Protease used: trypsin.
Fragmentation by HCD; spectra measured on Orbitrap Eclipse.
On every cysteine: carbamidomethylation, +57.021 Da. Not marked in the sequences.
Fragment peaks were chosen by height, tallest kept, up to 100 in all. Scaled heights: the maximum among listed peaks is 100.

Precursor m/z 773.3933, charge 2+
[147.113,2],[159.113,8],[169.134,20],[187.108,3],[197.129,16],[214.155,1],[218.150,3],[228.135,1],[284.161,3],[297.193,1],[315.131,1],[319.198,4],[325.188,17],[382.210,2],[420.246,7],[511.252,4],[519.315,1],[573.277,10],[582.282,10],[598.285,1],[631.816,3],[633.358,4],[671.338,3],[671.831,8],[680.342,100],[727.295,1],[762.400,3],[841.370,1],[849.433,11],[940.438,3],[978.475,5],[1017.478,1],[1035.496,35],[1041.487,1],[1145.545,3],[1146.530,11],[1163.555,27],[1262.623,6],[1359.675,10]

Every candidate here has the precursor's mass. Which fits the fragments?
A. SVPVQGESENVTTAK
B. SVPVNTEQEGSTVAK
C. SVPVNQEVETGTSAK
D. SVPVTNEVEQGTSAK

Answer: A

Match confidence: secure
Matched peaks: y1 (147.113), y2 (218.150), y3 (319.198), y4 (420.246), y5 (519.315), y6 (633.358), y7 (762.400), y8 (849.433), y9 (978.475), y10 (1035.496), y11 (1163.555), y11 2+ (582.282), y12 (1262.623), y12 2+ (631.816), y13 (1359.675), y13 2+ (680.342), b2 (187.108), b3 (284.161), y10-H2O (1017.478), y11-H2O (1145.545), y11-NH3 (1146.530), y11-H2O 2+ (573.277), y13-H2O 2+ (671.338), y13-NH3 2+ (671.831), a2 (159.113), int(VP-CO) (169.134), int(VP) (197.129), int(VQ) (228.135), int(QGE) (315.131), int(PVQ) (325.188), int(PVQG) (382.210), int(PVQGE) (511.252), int(PVQGES) (598.285)